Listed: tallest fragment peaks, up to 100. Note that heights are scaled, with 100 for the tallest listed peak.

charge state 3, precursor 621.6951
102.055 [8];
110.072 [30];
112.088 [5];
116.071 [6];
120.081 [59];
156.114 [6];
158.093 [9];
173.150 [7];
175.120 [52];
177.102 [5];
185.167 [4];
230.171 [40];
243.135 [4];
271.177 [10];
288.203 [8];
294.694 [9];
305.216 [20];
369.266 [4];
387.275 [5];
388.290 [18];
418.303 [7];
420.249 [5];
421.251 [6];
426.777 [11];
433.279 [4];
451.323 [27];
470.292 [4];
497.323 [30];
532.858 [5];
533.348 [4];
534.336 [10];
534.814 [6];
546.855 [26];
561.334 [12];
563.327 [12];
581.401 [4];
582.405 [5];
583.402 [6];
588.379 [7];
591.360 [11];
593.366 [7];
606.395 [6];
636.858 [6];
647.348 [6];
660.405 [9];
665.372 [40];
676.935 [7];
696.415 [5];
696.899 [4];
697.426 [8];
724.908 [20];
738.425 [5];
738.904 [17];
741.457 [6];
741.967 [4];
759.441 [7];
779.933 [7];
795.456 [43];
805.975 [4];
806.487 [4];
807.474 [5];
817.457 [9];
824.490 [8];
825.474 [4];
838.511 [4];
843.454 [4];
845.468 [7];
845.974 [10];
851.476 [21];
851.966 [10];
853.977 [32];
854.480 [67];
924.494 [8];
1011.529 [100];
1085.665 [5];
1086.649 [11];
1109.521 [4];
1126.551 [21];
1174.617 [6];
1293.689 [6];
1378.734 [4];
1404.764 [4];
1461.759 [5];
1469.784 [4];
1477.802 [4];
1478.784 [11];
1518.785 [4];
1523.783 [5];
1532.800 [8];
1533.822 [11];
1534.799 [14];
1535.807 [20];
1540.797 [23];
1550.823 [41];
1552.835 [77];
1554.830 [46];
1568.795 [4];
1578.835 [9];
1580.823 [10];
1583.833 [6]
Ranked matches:
1. [TMTpro]-K[TMTpro]DSEGFGFVLR | 99%
Mods: a TMTpro tag on the N-terminus and a TMTpro tag on K1; Theoretical neutral mass: 1862.0547 Da; Bond coverage: 10 of 10; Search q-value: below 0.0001; Species: Mus musculus; Observed mass: 1862.063 Da; Order not fixed by the main ion series: none
Annotation: y1 at 175.120; y2 at 288.203; y3 at 387.275; y4 at 534.336; y5 at 591.360; y6 at 738.425; y7 at 795.456; y8 at 924.494; y9 at 1011.529; y10 at 1126.551; b1²⁺ at 369.266; b2²⁺ at 426.777; b3²⁺ at 470.292; b4²⁺ at 534.814; b5²⁺ at 563.327; b6²⁺ at 636.858; b7²⁺ at 665.372; b8²⁺ at 738.904; y1-NH3 at 158.093; y2-NH3 at 271.177; y10-NH3 at 1109.521; b9-NH3²⁺ at 779.933; Imm-E at 102.055; Imm-R-NH3 at 112.088; Imm-F at 120.081; whole tag at 305.216

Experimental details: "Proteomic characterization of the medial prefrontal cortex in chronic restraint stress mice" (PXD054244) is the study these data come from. The sample was taken from Mus musculus. Conditions of this sample: material: medial prefrontal cortex. Protease for the digest: trypsin. The spectra were recorded on Orbitrap Fusion Lumos.